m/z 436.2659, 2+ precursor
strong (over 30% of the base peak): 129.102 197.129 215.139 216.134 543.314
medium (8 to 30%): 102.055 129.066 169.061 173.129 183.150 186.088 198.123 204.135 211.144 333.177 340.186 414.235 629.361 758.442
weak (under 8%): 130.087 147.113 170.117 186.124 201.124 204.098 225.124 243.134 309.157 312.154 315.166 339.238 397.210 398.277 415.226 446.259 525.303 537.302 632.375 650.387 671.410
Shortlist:
* ISKPIEGK (prob. 99%)
Modifications: none | Formula: C39H70N10O12 | Monoisotopic mass: 870.5175 Da | Error: -0.3 ppm | Matched intensity: 56% | Bonds covered: 7 of 7 | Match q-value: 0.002 | Residues whose order the peaks leave open: none
Assigned peaks: imm. E at 102.055 | y(1)-H2O at 129.102 | y(1)-NH3 at 130.087 | y(1) at 147.113 | a(2) at 173.129 | y(2)-H2O at 186.124 | b(2) at 201.124 | y(2) at 204.135 | y(3)-H2O at 315.166 | y(3) at 333.177 | int KPI at 339.238 | int PIE at 340.186 | int PIEG at 397.210 | y(4) at 446.259 | y(5)-H2O at 525.303 | y(5) at 543.314 | b(6)-H2O at 650.387 | y(6) at 671.410 | y(7) at 758.442

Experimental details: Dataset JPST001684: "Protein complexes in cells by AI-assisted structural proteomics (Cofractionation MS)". The analysed material came from Bacillus subtilis subsp. subtilis str. 168. Conditions of this sample: strain: 168. Protease for the digest: trypsin. The measurements were made on Q Exactive.